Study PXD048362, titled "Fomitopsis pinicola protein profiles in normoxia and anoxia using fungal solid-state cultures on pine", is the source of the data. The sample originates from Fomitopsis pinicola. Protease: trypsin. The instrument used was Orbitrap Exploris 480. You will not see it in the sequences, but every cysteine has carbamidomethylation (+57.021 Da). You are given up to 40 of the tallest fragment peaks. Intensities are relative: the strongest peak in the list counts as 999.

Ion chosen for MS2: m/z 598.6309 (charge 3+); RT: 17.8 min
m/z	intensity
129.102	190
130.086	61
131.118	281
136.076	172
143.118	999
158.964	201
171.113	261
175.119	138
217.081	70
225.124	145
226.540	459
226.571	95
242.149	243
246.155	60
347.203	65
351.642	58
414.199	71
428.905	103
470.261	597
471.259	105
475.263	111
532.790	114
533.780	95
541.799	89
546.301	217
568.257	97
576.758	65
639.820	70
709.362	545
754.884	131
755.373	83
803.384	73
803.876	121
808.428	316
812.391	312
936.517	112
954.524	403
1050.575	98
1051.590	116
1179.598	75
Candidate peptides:
- AVDTNNQ(deam)NKVYAQTAR [35%]
- AVDTN(deam)NQNKVYAQTAR [30%]
- AVDTNN(deam)QNKVYAQTAR [25%]
- AVDTNNQN(deam)KVYAQTAR [5%]
Source protein: Yeast cell wall synthesis Kre9/Knh1-like N-terminal domain-containing protein (FOMPIDRAFT_1025419, S8DSU7)
Residues: 93-108
Neutral mass: 1792.871 Da
Explained peaks (top candidate):
143.118 → a2
709.362 → y6
808.428 → y7
812.391 → y14++
171.113 → b2
546.301 → y5
136.076 → Y immonium
175.119 → y1
754.884 → y13++
803.876 → y14-NH3++
936.517 → y8
475.263 → y4
471.259 → Q(deam)NKV internal
1050.575 → y9
1179.598 → y10
803.384 → y14-H2O++
217.081 → DT internal
347.203 → y3
246.155 → y2